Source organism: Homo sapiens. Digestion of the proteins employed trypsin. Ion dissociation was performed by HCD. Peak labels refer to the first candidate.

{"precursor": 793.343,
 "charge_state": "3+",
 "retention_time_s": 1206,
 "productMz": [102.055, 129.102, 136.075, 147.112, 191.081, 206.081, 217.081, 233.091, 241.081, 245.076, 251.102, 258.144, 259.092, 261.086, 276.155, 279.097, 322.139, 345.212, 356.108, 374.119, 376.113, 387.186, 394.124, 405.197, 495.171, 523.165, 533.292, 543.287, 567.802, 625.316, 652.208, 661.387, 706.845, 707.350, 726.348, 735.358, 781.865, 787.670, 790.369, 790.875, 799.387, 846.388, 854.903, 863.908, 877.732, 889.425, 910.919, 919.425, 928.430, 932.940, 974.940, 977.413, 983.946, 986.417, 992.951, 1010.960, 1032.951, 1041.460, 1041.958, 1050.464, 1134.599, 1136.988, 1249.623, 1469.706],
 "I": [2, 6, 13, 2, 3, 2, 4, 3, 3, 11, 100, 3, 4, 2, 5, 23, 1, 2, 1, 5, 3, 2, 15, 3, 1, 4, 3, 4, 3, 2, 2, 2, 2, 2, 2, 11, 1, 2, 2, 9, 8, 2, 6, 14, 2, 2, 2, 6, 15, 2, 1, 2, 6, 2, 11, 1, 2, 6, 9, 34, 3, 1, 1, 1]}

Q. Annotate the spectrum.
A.
* 102.055 = Imm-E
* 129.102 = y1-H2O
* 136.075 = Imm-Y
* 147.112 = y1
* 217.081 = int(SE)
* 241.081 = int(EE-H2O)
* 245.076 = int(DE)
* 251.102 = a2
* 258.144 = y2-H2O
* 259.092 = int(EE)
* 261.086 = b2-H2O
* 276.155 = y2
* 279.097 = b2
* 356.108 = int(DEE-H2O)
* 374.119 = int(DEE)
* 376.113 = b3-H2O
* 387.186 = y3-H2O
* 394.124 = b3
* 405.197 = y3
* 495.171 = a4
* 523.165 = b4
* 533.292 = y4
* 567.802 = y9++
* 625.316 = y10++
* 652.208 = b5
* 661.387 = y5
* 706.845 = y11++
* 707.350 = y11++ isotope
* 726.348 = y12-H2O++
* 735.358 = y12++
* 787.670 = parent-NH3+++
* 790.875 = y13-NH3++
* 799.387 = y13++
* 854.903 = y14-H2O++
* 863.908 = y14++
* 919.425 = y15-H2O++
* 928.430 = y15++
* 983.946 = y16-H2O++
* 992.951 = y16++
* 1041.460 = y17-H2O++
* 1041.958 = y17-NH3++
* 1050.464 = y17++
* 1134.599 = y9
* 1249.623 = y10
* 1469.706 = y12

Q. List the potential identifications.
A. DYDEEEQGYDSEKEKKEEK - 99%

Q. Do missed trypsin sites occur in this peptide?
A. The chain stayed uncut after K13, K15 and K16, which makes 3.